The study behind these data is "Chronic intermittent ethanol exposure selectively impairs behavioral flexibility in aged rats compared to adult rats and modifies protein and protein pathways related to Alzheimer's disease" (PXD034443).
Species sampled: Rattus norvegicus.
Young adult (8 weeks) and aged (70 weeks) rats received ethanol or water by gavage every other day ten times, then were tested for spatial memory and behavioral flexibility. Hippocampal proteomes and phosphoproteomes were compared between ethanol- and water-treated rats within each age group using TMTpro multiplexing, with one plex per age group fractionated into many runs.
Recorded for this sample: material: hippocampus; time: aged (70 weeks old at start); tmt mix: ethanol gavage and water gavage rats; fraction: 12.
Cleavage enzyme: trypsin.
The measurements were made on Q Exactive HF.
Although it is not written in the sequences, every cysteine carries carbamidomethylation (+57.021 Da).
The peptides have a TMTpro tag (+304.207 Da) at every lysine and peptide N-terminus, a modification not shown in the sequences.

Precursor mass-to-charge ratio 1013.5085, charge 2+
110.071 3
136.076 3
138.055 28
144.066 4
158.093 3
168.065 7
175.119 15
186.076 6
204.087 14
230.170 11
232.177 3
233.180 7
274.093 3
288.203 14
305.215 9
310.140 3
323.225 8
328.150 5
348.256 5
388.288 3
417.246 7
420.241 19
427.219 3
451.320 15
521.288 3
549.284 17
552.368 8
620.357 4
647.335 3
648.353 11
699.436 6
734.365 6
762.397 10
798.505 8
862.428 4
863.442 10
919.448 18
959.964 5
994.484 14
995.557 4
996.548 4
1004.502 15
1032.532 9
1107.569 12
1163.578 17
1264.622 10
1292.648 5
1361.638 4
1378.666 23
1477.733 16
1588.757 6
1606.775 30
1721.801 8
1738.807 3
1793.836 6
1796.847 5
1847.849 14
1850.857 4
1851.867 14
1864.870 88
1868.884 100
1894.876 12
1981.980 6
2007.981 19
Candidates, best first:
1. N[+0.9840]EVNTMLGQSTEELR | confident, 99%
PTMs: deamidation on N1 | Molecular formula: C77[13C]7H141N21[15N]2O32S | Precursor mass error: +0.8 ppm | Bonds covered: 13 of 14 | Observed mass: 2025.002 Da | Stretches of unproven order: T11-E12
Fragment assignments: {"158.09": "y1-NH3", "175.12": "y1", "288.20": "y2", "305.22": "cleaved tag", "417.25": "y3", "420.24": "b1", "521.29": "a2", "549.28": "b2", "620.36": "a3", "647.34": "y5", "648.35": "b3", "734.37": "y6", "762.40": "b4", "862.43": "y7", "863.44": "b5", "919.45": "y8", "994.48": "b6", "1004.50": "precursor-H2O++", "1032.53": "y9", "1107.57": "b7", "1163.58": "y10", "1264.62": "y11", "1292.65": "b9", "1361.64": "y12-NH3", "1378.67": "y12", "1477.73": "y13", "1588.76": "y14-H2O", "1606.78": "y14", "1721.80": "b13-NH3", "1738.81": "b13"}